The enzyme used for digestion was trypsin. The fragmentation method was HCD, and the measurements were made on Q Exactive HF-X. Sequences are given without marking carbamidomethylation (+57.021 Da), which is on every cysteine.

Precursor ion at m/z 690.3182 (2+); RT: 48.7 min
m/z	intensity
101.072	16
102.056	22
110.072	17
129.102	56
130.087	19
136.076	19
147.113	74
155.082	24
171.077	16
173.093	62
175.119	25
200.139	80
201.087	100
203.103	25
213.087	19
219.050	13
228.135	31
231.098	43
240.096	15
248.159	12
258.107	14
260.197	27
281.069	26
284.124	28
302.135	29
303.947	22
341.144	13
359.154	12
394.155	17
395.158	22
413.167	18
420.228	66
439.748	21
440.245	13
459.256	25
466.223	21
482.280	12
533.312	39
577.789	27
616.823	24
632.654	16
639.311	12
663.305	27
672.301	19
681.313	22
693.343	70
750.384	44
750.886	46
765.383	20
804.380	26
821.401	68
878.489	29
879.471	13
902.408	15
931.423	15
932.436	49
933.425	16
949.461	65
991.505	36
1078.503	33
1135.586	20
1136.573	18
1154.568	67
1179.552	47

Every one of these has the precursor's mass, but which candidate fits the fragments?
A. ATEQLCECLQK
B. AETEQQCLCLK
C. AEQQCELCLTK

B fits best. b and y ion matches: 4 for A, 11 for B and 4 for C.

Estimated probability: 99%
Marked peaks: 147.113 y1 | 260.197 y2 | 420.228 y3 | 533.312 y4 | 693.343 y5 | 821.401 y6 | 949.461 y7 | 1078.503 y8 | 1179.552 y9 | 201.087 b2 | 302.135 b3 | 129.102 y1-18 | 130.087 y1-17 | 804.380 y6-17 | 932.436 y7-17 | 284.124 b3-18 | 413.167 b4-18 | 173.093 a2 | 681.313 p-18^2 | 203.103 internal-ET-28 | 213.087 internal-ET-18 | 231.098 internal-ET | 240.096 internal-EQ-18 | 258.107 internal-EQ | 341.144 internal-TEQ-18 | 359.154 internal-TEQ | 101.072 Imm-Q | 102.056 Imm-E